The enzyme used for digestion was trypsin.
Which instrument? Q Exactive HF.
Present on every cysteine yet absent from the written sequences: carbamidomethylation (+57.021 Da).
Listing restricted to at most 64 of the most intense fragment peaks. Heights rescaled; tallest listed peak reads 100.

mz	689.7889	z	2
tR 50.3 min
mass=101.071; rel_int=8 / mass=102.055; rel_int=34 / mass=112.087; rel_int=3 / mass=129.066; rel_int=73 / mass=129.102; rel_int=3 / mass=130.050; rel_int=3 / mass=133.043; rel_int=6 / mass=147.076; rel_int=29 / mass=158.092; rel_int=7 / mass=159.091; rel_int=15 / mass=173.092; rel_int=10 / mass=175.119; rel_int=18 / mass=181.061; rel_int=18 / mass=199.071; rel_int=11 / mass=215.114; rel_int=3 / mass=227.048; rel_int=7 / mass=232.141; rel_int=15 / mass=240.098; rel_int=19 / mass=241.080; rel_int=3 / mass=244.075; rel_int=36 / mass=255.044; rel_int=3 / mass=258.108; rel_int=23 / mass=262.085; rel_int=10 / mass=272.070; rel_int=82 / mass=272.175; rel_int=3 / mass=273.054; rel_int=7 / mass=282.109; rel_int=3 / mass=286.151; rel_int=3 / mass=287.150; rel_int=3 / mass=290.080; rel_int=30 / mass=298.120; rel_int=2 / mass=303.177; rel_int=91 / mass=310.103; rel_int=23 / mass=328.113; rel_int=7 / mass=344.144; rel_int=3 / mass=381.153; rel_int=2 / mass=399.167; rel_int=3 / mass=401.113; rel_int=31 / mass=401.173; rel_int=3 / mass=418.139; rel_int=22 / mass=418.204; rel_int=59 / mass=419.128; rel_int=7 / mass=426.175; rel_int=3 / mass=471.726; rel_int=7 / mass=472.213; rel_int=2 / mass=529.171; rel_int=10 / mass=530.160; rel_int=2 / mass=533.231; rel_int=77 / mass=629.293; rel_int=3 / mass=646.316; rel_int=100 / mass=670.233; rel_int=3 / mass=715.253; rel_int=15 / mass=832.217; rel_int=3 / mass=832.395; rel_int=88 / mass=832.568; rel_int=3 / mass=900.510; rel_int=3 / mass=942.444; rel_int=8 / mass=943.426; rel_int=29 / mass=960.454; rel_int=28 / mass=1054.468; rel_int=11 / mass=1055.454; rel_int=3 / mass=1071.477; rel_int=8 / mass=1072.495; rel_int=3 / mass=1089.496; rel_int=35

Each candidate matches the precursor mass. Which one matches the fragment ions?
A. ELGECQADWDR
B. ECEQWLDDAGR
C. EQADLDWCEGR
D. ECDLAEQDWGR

(B)

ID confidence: 99%
What each peak is: 646.316 = y6 | 303.177 = y3 | 832.395 = y7 | 272.070 = b2-H2O | 533.231 = y5 | 129.066 = internal-AG | 418.204 = y4 | 1089.496 = y9 | 102.055 = a1 | 401.113 = b3-H2O | 290.080 = b2 | 943.426 = y8-NH3 | 960.454 = y8 | 258.108 = internal-EQ | 418.139 = internal-CEQ | 240.098 = internal-EQ-H2O | 175.119 = y1 | 159.091 = imm. W | 715.253 = b5-H2O | 232.141 = y2 | 529.171 = b4-H2O | 262.085 = a2 | 942.444 = y8-H2O | 101.071 = imm. Q | 1071.477 = y9-H2O | 158.092 = y1-NH3 | 471.726 = y8-H2O(2+) | 419.128 = b3 | 133.043 = imm. C(cam) | 344.144 = internal-LDD | 629.293 = y6-NH3 | 112.087 = imm. R-NH3 | 215.114 = y2-NH3 | 401.173 = y4-NH3 | 286.151 = y3-NH3 | 472.213 = y8-NH3(2+) | 530.160 = b4-NH3